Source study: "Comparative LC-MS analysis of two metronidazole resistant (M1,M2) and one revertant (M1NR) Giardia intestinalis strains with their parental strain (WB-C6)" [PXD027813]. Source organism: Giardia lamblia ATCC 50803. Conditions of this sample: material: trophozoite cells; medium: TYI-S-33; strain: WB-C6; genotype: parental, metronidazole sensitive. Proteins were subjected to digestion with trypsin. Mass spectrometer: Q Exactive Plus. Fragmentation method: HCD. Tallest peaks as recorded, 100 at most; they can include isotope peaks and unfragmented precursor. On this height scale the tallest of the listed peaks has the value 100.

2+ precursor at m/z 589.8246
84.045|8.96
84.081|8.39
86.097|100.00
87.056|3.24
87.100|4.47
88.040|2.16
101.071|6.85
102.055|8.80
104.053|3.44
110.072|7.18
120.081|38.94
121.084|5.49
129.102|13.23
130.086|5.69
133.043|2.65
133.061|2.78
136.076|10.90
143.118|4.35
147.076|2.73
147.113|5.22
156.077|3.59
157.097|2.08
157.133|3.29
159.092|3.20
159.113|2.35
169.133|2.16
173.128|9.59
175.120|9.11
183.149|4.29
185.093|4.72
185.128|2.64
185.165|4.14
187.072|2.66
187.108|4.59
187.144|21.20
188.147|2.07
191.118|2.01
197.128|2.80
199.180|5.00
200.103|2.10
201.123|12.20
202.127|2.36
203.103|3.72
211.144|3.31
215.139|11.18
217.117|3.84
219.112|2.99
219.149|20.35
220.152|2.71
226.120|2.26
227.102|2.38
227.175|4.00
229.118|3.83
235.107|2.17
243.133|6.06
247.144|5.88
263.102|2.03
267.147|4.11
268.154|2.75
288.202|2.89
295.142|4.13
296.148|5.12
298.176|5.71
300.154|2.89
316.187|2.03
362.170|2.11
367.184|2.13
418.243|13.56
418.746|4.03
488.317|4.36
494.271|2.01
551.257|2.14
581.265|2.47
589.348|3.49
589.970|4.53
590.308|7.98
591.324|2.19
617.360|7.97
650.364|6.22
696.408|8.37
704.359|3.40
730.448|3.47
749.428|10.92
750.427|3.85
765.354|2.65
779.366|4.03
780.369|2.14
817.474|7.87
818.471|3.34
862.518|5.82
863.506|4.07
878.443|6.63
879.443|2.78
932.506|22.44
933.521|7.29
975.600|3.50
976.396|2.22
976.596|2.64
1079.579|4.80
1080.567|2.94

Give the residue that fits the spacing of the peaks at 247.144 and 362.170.
The spacing of 115.026 matches aspartate (D), whose residue mass is 115.027.

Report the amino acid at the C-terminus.
Arginine (R).

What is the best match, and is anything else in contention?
{"VFDSLESIIR": 0.99}

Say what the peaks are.
- 84.045: E-H2O immonium
- 86.097: L/I immonium
- 87.100: L/I immonium M+1
- 88.040: D immonium
- 102.055: E immonium
- 120.081: F immonium
- 121.084: F immonium M+1
- 175.120: y_1
- 219.149: a_2
- 220.152: a_2 M+1
- 247.144: b_2
- 288.202: y_2
- 362.170: b_3
- 488.317: y_4
- 617.360: y_5
- 730.448: y_6
- 817.474: y_7
- 818.471: y_7 M+1
- 932.506: y_8
- 1079.579: y_9

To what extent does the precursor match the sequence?
By calculation the m/z is 589.8244, which means an error of +0.3 ppm.

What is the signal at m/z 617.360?
m/z 617.360 is y_5: the last 5 residues (ESIIR), charge 1+.

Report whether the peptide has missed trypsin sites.
None were missed.

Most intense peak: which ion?
Peak at m/z 86.097, assigned L/I immonium: the immonium ion of leucine or isoleucine.